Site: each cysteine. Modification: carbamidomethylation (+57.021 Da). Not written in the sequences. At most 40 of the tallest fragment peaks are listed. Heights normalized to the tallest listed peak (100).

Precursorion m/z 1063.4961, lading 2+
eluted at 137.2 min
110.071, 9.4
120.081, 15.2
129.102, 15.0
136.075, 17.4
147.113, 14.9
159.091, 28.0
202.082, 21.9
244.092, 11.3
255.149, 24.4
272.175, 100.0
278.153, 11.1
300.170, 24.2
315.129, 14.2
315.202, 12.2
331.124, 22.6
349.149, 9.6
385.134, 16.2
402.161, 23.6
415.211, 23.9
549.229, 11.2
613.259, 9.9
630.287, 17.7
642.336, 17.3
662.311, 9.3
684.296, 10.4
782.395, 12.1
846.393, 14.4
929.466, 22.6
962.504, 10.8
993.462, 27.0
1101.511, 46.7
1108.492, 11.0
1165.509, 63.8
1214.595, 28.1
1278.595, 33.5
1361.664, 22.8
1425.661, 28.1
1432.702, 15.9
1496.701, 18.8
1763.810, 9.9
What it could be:
* WISNEAFLGDFGM(+15.99)GGLHMK [0.99]
PTMs: oxidation on M13 | Molecular formula: C96H140N24O27S2 | Monoisotopic mass: 2124.9761 Da | Precursor mass error: +0.7 ppm | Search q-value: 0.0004
Assignments: 147.113 y1 | 278.153 y2 | 415.211 y3 | 642.336 y6 | 846.393 y8 | 993.462 y9 | 1108.492 y10 | 1165.509 y11 | 1278.595 y12 | 1425.661 y13 | 1496.701 y14 | 300.170 b2 | 630.287 b5 | 129.102 y1-H2O | 782.395 y8-CH4SO | 929.466 y9-CH4SO | 1101.511 y11-CH4SO | 1214.595 y12-CH4SO | 1361.664 y13-CH4SO | 1432.702 y14-CH4SO | 613.259 b5-NH3 | 684.296 b6-NH3 | 272.175 a2 | 202.082 int SN | 244.092 int NE | 315.129 int NEA | 331.124 int SNE | 402.161 int SNEA | 110.071 immonium H | 120.081 immonium F | 159.091 immonium W

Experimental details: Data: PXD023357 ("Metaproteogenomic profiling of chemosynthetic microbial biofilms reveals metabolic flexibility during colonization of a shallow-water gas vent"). Digestion enzyme: trypsin.